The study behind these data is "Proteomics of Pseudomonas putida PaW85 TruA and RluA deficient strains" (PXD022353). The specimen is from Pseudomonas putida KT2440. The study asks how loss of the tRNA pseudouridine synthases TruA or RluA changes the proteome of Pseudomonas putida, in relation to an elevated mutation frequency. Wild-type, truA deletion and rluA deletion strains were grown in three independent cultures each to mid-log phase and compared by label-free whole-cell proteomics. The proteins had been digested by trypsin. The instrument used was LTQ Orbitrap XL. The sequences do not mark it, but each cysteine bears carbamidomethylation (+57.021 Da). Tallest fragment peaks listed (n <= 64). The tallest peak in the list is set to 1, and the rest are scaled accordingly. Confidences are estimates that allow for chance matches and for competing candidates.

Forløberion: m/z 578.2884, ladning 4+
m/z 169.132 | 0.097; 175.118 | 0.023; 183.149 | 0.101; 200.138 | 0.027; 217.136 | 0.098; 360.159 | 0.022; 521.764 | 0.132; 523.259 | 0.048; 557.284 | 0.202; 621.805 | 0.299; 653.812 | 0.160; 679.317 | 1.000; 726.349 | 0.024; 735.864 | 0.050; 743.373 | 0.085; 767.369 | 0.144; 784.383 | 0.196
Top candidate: IMDVLGNPIDEAGPIGEEERR
Estimated probability: 90%
Chemical formula: C97H160N28O35S
Monoisotopic mass: 2309.1322 Da
Error: -3.3 ppm
Explained intensity: 80%
Bonds covered: 8 of 20
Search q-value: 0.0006
Order not shown by the fragments: I1-D3, V4-N7, G13-R20
Annotation:
m/z 169.132 | 0.097 [unassigned]; 175.118 | 0.023 [y1]; 183.149 | 0.101 [unassigned]; 200.138 | 0.027 [unassigned]; 217.136 | 0.098 [a2]; 360.159 | 0.022 [b3]; 521.764 | 0.132 [y9(2+)]; 523.259 | 0.048 [y14(3+)]; 557.284 | 0.202 [y10(2+)]; 621.805 | 0.299 [y11(2+)]; 653.812 | 0.160 [unassigned]; 679.317 | 1.000 [y12(2+)]; 726.349 | 0.024 [b7-NH3]; 735.864 | 0.050 [y13(2+)]; 743.373 | 0.085 [b7]; 767.369 | 0.144 [unassigned]; 784.383 | 0.196 [y14(2+)]